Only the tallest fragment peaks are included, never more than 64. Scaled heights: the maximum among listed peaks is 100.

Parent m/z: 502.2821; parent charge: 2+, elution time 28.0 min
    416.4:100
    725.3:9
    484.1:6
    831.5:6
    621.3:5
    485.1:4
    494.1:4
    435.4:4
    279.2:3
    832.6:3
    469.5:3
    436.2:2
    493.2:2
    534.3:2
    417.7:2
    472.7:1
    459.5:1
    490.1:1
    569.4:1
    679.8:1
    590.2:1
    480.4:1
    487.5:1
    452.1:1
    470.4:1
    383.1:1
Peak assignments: 279.2 (y2); 416.4 (y7++); 435.4 (y3); 493.2 (p-H2O++); 621.3 (y5); 725.3 (b7); 831.5 (y7); 832.6 (y7 iso1)
ID: TAPISVRPY (prob. 99%)
Calculated monoisotopic mass: 1002.5498 Da | Matched intensity: 78% | Bond coverage: 4 of 8 | Specificity: one end was not made by the enzyme

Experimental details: Species of origin: Verticillium longisporum. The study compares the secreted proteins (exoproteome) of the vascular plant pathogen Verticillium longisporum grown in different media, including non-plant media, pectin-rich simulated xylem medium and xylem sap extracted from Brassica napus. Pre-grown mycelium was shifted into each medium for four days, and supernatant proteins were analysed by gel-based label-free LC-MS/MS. The sample was digested using trypsin. MS2 spectra: CID, acquired on LTQ Orbitrap Velos. The fragment scans are low resolution (about ±0.5 m/z).